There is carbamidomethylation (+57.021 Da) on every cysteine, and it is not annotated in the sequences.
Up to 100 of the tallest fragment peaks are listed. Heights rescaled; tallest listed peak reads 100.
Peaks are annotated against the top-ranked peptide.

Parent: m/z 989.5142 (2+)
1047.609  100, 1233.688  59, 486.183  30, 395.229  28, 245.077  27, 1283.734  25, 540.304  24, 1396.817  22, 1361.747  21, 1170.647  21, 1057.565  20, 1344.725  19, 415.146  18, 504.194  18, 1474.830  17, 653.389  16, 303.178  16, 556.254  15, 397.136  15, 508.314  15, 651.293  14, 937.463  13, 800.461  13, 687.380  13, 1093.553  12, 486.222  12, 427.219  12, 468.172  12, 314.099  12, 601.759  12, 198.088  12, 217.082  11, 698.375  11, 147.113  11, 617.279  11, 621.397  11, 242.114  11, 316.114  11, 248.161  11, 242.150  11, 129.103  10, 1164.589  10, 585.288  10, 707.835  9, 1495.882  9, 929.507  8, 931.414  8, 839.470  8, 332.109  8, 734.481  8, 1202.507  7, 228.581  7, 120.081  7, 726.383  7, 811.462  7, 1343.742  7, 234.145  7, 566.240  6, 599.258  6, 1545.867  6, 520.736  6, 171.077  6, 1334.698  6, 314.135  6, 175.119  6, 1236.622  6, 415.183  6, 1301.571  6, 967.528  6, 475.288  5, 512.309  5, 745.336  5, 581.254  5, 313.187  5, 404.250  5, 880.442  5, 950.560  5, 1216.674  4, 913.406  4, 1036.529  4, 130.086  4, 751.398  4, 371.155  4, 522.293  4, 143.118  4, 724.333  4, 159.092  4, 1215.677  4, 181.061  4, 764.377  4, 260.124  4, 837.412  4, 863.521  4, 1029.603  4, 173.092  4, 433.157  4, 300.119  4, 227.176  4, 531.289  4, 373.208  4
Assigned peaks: 147.113 = y1 +K; 248.161 = y2 +T; 395.229 = y3 +F; 508.314 = y4 +I; 621.397 = y5 +L; 734.481 = y6 +L; 863.521 = y7 +E; 950.560 = y8 +S; 1047.609 = y9 +P; 1233.688 = y10 +W; 1361.747 = y11 +Q; 1474.830 = y12 +L; 1545.867 = y13 +A; 245.077 = b2 +DE; 332.109 = b3 +S; 433.157 = b4 +T; 504.194 = b5 +A; 617.279 = b6 +L; 745.336 = b7 +Q; 931.414 = b8 +W; 129.103 = y1-18; 130.086 = y1-17; 1029.603 = y9-18; 1215.677 = y10-18; 1343.742 = y11-18; 1344.725 = y11-17; 314.099 = b3-18; 415.146 = b4-18; 486.183 = b5-18; 913.406 = b8-18; 217.082 = a2; 173.092 = int. TA; 227.176 = int. LL; 242.114 = int. STA-18; 242.150 = int. LQ; 260.124 = int. STA; 313.187 = int. ALQ; 314.135 = int. PSE; 373.208 = int. STAL; 427.219 = int. PSEL; 540.304 = int. PSELL; 653.389 = int. PSELLI; 120.081 = immonium F; 159.092 = immonium W; 1216.674 = y10-18 13C
Top hit: DESTALQWPSELLIFTK
Probability: 99%
Next best: none close
PTMs: none; Theoretical neutral mass: 1977.0095 Da; Precursor error: +2.2 ppm; Share of listed intensity explained: 56%; Protein: G patch domain-containing protein 8 (GPATCH8, Q9UKJ3); Location: 544-560; Protein's organism: Homo sapiens; Precursor neutral mass: 1977.014 Da

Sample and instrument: The sample was taken from Homo sapiens. Sample conditions: material: stress granule immunoprecipitate; genotype: FUS wild type; treatment: anti-GFP pull-down (GFP-G3BP1); stress: sodium arsenite 0.5 mM. Proteolysis: trypsin. Acquisition: HCD on Orbitrap Exploris 480.